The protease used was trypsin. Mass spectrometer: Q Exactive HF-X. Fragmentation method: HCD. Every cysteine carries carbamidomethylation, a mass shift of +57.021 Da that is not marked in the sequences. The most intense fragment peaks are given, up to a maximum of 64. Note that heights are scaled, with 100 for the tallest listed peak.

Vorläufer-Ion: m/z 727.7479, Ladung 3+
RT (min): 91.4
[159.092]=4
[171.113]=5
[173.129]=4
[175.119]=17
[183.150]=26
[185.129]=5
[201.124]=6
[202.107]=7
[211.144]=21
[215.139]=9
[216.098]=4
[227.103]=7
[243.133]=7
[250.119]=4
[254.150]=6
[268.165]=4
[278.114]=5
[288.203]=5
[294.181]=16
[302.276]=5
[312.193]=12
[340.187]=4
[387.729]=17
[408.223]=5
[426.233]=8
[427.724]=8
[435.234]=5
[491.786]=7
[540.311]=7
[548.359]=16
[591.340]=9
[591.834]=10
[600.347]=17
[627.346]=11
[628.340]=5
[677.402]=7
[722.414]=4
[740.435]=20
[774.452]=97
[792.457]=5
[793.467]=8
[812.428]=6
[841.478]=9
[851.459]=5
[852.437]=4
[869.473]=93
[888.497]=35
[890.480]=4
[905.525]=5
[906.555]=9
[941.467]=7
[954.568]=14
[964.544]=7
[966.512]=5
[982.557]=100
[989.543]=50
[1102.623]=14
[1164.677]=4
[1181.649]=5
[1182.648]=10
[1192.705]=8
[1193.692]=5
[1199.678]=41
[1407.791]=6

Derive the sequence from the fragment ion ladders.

The precursor ion (m/z 727.7479, charge 3+) has a neutral mass of 2180.222 Da.

y fragments, read from the C-terminus, starting with one water and one proton (19.018):
y1 175.119: +156.101 = R
y2 288.203: +113.084 = L/I
y4 548.359: +260.156 = a gap consistent with F + L/I
y5 677.402: +129.043 = E
y6 774.452: +97.050 = P
y7 888.497: +114.045 = N
y8 989.543: +101.046 = T
y9 1102.623: +113.080 = L/I
y10 1199.678: +97.055 = P
Going from the last y ion to the whole peptide (MH+): 981.55 = residues left unassigned

b series from the N-terminal end, starting value H+ (1.007):
b2 243.133: +242.126 = a gap consistent with E + L/I, or K + N
b? 627.346: +384.213 = residues left unassigned
b? 740.435: +113.089 = L/I
b? 869.473: +129.038 = E
b? 982.557: +113.084 = L/I
b? 1192.705: +210.148 = a gap consistent with L/I + P
b? 1407.791: +215.086 = a gap consistent with N + T, or Q + S

Sequence with mass gaps: [242.126 Da][384.213 Da]LELPLTNPE[260.156 Da]LR. Any L could be I.

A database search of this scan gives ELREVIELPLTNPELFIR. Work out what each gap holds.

EL accounts for the 242.126 gap (calc. 242.127).
REV accounts for the 384.213 gap (calc. 384.212).
LF accounts for the 260.156 gap (calc. 260.152).
Whole peptide: calculated 2180.221 Da, measured 2180.222.

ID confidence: 99%
Fragment ions: y1 at 175.119, y2 at 288.203, y4 at 548.359, y5 at 677.402, y6 at 774.452, y6^2 at 387.729, y7 at 888.497, y8 at 989.543, y9 at 1102.623, y10 at 1199.678, y10^2 at 600.347, b2 at 243.133, b5 at 627.346, b6 at 740.435, b7 at 869.473, b7^2 at 435.234, b8 at 982.557, b8^2 at 491.786, b9^2 at 540.311, b10 at 1192.705, b12 at 1407.791, y10-18 at 1181.649, y10-17 at 1182.648, y10-18^2 at 591.340, y10-17^2 at 591.834, b6-18 at 722.414, b7-18 at 851.459, b7-17 at 852.437, b7-18^2 at 426.233, b8-18 at 964.544, a2 at 215.139, a7 at 841.478, a8 at 954.568, internal LP-28 at 183.150, internal LP at 211.144, internal TN at 216.098, internal PE at 227.103, internal PLT-18 at 294.181, internal PLT at 312.193, internal ELP at 340.187